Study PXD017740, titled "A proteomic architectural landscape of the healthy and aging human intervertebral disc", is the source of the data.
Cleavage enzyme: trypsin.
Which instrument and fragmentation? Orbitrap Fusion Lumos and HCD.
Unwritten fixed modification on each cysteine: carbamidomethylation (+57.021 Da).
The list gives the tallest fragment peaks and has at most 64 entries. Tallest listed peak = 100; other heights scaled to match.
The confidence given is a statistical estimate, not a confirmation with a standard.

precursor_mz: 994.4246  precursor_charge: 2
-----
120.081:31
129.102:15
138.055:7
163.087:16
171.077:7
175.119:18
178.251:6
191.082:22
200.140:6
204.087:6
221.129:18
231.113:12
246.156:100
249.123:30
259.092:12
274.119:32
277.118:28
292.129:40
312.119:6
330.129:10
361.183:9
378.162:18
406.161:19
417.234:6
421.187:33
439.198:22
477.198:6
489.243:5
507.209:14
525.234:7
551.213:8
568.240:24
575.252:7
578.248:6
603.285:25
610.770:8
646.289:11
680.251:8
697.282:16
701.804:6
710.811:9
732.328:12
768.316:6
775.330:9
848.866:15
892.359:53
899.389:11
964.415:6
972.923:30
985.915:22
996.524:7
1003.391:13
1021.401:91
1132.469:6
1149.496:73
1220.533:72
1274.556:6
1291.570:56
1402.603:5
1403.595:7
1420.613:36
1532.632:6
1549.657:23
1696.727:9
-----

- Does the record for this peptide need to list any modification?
  Yes. To report: carbamylation on the N-terminus.

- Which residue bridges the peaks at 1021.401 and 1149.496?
  Gap 128.095: lysine (K), residue mass 128.095.

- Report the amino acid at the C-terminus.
  Residue: arginine (R).

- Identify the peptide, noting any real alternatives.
  [+43.0058]-FTFEEAAKECENQDAR [probable]

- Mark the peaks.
  120.08: imm(F), 163.09: a(1), 175.12: y(1), 191.08: b(1), 200.14: AK internal, 221.13: TF-CO internal, 231.11: TF-H2O internal, 246.16: y(2), 249.12: TF internal, 259.09: EE internal, 274.12: b(2)-H2O, 277.12: FE internal, 292.13: b(2), 312.12: EEA-H2O internal, 330.13: EEA internal, 361.18: y(3), 406.16: FEE internal, 421.19: b(3)-H2O, 439.20: b(3), 477.20: FEEA internal, 489.24: y(4), 507.21: TFEE internal, 568.24: b(4), 575.25: y(9)^2, 603.29: y(5), 610.77: y(10)^2, 646.29: y(11)^2, 697.28: b(5), 701.80: y(12)-H2O^2, 710.81: y(12)^2, 732.33: y(6), 768.32: b(6), 775.33: y(13)^2, 848.87: y(14)^2, 892.36: y(7), 899.39: y(15)^2, 985.92: parent-NH3^2, 1003.39: y(8)-H2O, 1021.40: y(8), 1132.47: y(9)-NH3, 1149.50: y(9), 1220.53: y(10), 1291.57: y(11), 1402.60: y(12)-H2O, 1403.60: y(12)-NH3, 1420.61: y(12), 1532.63: y(13)-NH3, 1549.66: y(13), 1696.73: y(14)

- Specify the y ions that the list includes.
  y1, y2, y3, y4, y5, y6, y7, y8, y9, y10, y11, y12, y13, y14 and y15.